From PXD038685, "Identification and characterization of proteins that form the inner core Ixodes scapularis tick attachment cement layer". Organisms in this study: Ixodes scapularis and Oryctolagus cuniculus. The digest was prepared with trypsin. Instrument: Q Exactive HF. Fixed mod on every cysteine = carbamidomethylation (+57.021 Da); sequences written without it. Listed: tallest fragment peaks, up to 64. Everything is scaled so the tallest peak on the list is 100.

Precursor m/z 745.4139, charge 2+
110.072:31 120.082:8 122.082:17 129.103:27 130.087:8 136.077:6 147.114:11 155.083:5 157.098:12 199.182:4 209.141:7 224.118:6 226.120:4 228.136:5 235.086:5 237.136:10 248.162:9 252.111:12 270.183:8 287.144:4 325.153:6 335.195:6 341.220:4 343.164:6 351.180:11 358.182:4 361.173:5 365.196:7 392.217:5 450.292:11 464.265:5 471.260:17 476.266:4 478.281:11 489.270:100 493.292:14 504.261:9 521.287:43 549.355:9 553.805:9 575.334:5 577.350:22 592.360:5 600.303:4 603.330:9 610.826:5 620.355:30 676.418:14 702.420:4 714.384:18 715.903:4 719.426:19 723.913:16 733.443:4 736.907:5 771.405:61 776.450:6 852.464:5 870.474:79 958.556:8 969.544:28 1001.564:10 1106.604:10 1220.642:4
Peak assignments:
  147.114 y1 +K
  248.162 y2 +T
  335.195 y3 +S
  392.217 y4 +G
  489.270 y5 +P
  714.384 y7 +PQ
  771.405 y8 +G
  870.474 y9 +V
  969.544 y10 +V
  1106.604 y11 +H
  553.805 y11++
  1220.642 y12 +N
  610.826 y12++
  157.098 b1 +[Carbamyl]-L
  270.183 b2 +L
  521.287 b4 +NH
  620.355 b5 +V
  719.426 b6 +V
  776.450 b7 +G
  1001.564 b9 +PQ
  130.087 y1-NH3
  471.260 y5-H2O
  600.303 y6-NH3
  852.464 y9-H2O
  476.266 y10-H2O++
  504.261 b4-NH3
  603.330 b5-NH3
  129.103 a1
  493.292 a4
  592.360 a5
  736.907 prec-NH3++
  155.083 int. GP
  209.141 int. HV-CO
  226.120 int. PQ
  228.136 int. LN
  237.136 int. HV
  252.111 int. NH
  343.164 int. PGST
  351.180 int. NHV
  365.196 int. LNH
  464.265 int. LNHV
  110.072 immonium H
Ranked matches:
- [Carbamyl]-LLNHVVGPQPGSTK - probable
PTMs: carbamylation on the N-terminus; Elemental formula: C65H108N20O20; Monoisotopic mass: 1488.8049 Da; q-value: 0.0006; Neutral mass: 1488.813 Da; Order taken from the database: P8-Q9